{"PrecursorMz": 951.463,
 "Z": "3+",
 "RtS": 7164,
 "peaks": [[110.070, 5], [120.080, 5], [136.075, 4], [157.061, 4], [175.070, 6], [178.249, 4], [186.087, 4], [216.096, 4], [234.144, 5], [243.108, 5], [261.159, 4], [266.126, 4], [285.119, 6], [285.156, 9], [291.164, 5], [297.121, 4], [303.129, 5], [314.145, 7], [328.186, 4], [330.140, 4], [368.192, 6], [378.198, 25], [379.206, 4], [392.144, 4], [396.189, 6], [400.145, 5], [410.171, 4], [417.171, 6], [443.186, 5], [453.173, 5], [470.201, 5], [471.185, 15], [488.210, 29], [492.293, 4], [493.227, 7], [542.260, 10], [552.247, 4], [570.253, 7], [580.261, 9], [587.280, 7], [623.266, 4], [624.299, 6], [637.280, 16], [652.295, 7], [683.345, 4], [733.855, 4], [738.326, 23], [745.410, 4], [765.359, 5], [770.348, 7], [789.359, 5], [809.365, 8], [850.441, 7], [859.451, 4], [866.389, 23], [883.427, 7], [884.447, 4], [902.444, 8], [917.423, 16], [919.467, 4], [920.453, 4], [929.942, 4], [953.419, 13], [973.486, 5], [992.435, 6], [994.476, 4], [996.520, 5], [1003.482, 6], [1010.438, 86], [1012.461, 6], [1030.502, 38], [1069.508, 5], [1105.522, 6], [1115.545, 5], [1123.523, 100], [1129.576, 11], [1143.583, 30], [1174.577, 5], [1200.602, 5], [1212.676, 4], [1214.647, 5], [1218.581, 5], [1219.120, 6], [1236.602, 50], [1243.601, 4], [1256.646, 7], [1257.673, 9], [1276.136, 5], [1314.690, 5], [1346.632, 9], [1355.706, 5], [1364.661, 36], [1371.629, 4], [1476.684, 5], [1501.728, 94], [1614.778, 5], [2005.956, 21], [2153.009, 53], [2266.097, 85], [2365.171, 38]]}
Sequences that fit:
1) SSQNAVLFFDEIHQIIGSGATGSDSGSK (0.99)
Calculated monoisotopic mass: 2851.3624 Da | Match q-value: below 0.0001 | Source protein: ATP-dependent Clp protease ATP-binding subunit ClpL (clpL, Q99R88) | Protein's organism: Staphylococcus aureus | Observed mass: 2851.367 Da | Order not fixed by the main ion series: D10-I12, S27-K28
Annotation: [(110.070, "imm(H)"), (120.080, "imm(F)"), (157.061, "b2-H2O"), (175.070, "b2"), (186.087, "internal NA"), (216.096, "internal SQ"), (234.144, "y2"), (243.108, "internal QN"), (261.159, "internal LF"), (266.126, "internal HQ"), (285.119, "b3-H2O"), (285.156, "internal NAV"), (291.164, "y3"), (303.129, "b3"), (314.145, "internal QNA"), (330.140, "internal SQN"), (378.198, "y4"), (379.206, "internal IHQ"), (392.144, "internal FDE"), (400.145, "b4-NH3"), (410.171, "internal FFD"), (417.171, "b4"), (470.201, "b5-H2O"), (471.185, "b5-NH3"), (488.210, "b5"), (492.293, "internal IHQI"), (493.227, "y5"), (570.253, "b6-NH3"), (580.261, "y6"), (587.280, "b6"), (637.280, "y7"), (683.345, "b7-NH3"), (738.326, "y8"), (809.365, "y9"), (866.389, "y10"), (929.942, "y19++"), (953.419, "y11"), (992.435, "y12-H2O"), (994.476, "y20-H2O++"), (1003.482, "y20++"), (1010.438, "y12"), (1105.522, "y13-H2O"), (1123.523, "y13"), (1174.577, "y23-NH3++"), (1218.581, "y14-H2O"), (1236.602, "y14"), (1364.661, "y15"), (1501.728, "y16"), (2005.956, "y20"), (2153.009, "y21"), (2266.097, "y22"), (2365.171, "y23")]

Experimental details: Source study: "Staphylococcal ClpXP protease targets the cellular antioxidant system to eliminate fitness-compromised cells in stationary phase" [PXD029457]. Sample: Staphylococcus aureus. The sample was digested using trypsin. Instrument for these spectra: Orbitrap Fusion Lumos.